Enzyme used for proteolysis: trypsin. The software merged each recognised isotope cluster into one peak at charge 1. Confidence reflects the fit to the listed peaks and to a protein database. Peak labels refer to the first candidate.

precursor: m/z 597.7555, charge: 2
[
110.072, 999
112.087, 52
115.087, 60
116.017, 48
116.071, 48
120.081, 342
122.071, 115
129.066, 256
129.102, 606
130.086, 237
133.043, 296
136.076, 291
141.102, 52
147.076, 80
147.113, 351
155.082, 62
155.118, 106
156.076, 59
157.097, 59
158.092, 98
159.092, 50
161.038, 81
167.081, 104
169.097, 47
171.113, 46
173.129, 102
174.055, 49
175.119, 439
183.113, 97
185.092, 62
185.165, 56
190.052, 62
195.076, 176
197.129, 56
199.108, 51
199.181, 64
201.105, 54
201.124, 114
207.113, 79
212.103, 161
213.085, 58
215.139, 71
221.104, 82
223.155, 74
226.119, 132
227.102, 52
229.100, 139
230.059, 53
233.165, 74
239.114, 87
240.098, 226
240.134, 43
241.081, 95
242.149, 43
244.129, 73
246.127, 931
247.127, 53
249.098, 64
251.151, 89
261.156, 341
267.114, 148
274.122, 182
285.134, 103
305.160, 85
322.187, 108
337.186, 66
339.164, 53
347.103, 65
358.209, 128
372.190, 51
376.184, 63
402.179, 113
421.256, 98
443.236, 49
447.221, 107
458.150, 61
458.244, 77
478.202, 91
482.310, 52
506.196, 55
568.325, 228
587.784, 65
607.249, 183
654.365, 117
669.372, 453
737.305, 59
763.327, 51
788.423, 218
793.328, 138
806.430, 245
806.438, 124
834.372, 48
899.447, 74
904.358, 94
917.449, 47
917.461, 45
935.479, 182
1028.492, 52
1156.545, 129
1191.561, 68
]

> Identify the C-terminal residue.
Lysine, K.

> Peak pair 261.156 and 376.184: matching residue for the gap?
Gap 115.028: aspartate (D), residue mass 115.027.

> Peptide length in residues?
9 residues long.

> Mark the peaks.
147.113 is y1 +K | 261.156 is y2 +N | 376.184 is y3 +D | 447.221 is y4 +A | 607.249 is y5 +C[+57.0215] | 793.328 is y6 +W | 274.122 is b2 +C[+57.0215]L | 402.179 is b3 +Q | 129.102 is y1-18 | 130.086 is y1-17 | 244.129 is y2-17 | 904.358 is y7-17 | 133.043 is a1 | 246.127 is a2 | 347.103 is C[+57.0215]AD internal | 159.092 is imm W

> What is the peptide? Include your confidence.
C[+57.0215]LQWC[+57.0215]ADNK
Confidence: near certain, 99%
Lower-ranked matches: nothing close

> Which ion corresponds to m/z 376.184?
It is y3 at m/z 376.184: the last 3 residues (DNK), charge 1+.

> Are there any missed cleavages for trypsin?
It has none.

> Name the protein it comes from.
E3 ubiquitin-protein transferase MAEA (LOC118270338, A0A2H1W8V7, Spodoptera frugiperda), residues 177 to 185; the same sequence is also encoded elsewhere (other genes: 1).